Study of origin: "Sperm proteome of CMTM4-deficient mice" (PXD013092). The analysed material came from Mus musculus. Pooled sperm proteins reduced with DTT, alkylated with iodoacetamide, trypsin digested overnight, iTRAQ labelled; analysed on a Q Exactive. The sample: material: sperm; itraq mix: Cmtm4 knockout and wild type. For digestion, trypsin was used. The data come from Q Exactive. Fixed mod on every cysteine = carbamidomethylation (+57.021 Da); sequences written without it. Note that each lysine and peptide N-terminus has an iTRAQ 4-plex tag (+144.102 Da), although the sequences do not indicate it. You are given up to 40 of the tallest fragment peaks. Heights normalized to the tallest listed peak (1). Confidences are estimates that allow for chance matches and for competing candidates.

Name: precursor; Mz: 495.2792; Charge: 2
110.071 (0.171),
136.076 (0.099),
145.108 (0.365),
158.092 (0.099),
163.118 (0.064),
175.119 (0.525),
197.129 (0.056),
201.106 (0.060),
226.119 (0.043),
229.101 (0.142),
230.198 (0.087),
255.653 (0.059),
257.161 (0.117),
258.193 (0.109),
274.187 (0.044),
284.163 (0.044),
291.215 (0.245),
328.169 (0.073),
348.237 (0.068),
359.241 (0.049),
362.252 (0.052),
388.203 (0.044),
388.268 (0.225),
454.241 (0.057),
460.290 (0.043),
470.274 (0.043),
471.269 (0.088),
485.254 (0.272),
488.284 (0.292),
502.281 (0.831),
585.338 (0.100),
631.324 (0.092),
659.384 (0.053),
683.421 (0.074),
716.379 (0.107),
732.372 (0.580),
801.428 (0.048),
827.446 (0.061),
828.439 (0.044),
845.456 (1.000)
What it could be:
1) LTEPMVR: 99%
PTMs: only the fixed ones; Precursor mass error: -5.9 ppm; Matched intensity: 61%; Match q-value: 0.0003; Observed mass: 988.544 Da
Peak annotations:
y(1): 175.12
y(2): 274.19
y(4): 502.28
y(5): 631.32
y(6): 732.37
b(1): 258.19
b(2): 359.24
b(3): 488.28
b(4): 585.34
b(5): 716.38
y(1)-NH3: 158.09
y(2)-NH3: 257.16
y(3)-NH3: 388.20
y(4)-NH3: 485.25
b(3)-H2O: 470.27
a(1): 230.20
a(3): 460.29
int(PM-CO): 201.11
int(PM): 229.10
int(PMV): 328.17
whole tag: 145.11